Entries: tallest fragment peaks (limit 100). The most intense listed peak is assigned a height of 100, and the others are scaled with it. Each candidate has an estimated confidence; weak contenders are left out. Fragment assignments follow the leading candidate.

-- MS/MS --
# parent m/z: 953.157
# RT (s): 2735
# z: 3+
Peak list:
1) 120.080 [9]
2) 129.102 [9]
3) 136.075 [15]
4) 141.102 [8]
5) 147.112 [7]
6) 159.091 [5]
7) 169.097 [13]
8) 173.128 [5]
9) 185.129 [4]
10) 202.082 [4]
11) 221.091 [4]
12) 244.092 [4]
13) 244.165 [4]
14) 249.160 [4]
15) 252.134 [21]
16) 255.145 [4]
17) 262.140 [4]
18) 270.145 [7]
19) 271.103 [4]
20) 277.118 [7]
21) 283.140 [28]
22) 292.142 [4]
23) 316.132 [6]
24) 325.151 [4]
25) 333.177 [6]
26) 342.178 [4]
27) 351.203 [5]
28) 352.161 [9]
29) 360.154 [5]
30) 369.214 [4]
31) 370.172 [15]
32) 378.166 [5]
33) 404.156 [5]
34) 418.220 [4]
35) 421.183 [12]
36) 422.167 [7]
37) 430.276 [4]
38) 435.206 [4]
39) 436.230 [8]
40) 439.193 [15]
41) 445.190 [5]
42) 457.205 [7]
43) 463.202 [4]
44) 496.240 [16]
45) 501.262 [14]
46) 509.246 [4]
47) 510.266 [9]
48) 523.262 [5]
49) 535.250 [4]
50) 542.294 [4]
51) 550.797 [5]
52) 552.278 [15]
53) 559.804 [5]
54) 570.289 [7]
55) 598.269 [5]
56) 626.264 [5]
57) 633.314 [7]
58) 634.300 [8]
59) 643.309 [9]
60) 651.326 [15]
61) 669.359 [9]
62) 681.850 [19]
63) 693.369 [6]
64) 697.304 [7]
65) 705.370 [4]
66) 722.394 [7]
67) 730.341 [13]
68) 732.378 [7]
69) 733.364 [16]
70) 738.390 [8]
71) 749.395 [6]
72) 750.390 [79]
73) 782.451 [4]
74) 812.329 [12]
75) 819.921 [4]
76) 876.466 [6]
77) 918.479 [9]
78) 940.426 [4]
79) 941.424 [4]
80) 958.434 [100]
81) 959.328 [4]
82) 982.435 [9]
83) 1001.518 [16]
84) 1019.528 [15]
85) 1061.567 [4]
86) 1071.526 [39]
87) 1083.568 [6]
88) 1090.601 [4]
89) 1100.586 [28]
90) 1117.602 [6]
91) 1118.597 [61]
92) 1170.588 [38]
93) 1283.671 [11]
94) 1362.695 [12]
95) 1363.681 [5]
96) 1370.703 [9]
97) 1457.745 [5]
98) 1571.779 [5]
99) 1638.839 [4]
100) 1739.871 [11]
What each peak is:
* 958.434 = y8
* 750.390 = b6
* 1118.597 = b10
* 1071.526 = y9
* 1170.588 = y10
* 283.140 = internal PAN
* 1100.586 = b10-18
* 252.134 = internal PAT-18
* 733.364 = b6-17
* 1001.518 = b9-18
* 496.240 = y4
* 370.172 = internal PANS
* 1019.528 = b9
* 651.326 = b5
* 136.075 = immonium Y
* 501.262 = b9-18^2+
* 169.097 = internal PA
* 730.341 = y6
* 1283.671 = y11
* 1739.871 = y16
* 129.102 = y1-18
* 1370.703 = y12
* 643.309 = y5
* 120.080 = immonium F
* 918.479 = b8
* 510.266 = b9^2+
* 141.102 = internal PA-28
* 436.230 = b3
* 634.300 = b5-17
* 633.314 = b5-18
* 147.112 = y1
* 570.289 = internal PANSSI
* 457.205 = internal PANSS
* 697.304 = internal PMSFYA
* 270.145 = internal PAT
* 732.378 = b6-18
* 722.394 = a6
* 316.132 = internal PMS
* 333.177 = y3
* 626.264 = internal PMSFY
* 550.797 = b10-18^2+
* 360.154 = internal ANSS
* 523.262 = b4
* 559.804 = b10^2+
* 1571.779 = y14
* 1457.745 = y13
* 1090.601 = a10
* 262.140 = y2
* 369.214 = internal VPAT
* 202.082 = internal NS
* 463.202 = internal PMSF
* 418.220 = b3-18
* 941.424 = y8-18 isotope
* 940.426 = y8-18
Candidates:
#1 (cam)-QLHSQVPATVPANSSIVLPMSFYADK | low, 45%
#2 QLH(cam)SQVPATVPANSSIVLPMSFYADK | very low, 30%
Observed mass: 2856.449 Da

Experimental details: Taxon: Prevotella intermedia ATCC 25611 = DSM 20706. Conditions of this sample: strain: ATCC 25611. Cleavage enzyme: trypsin. Mass spectrometer used: Orbitrap Fusion Lumos.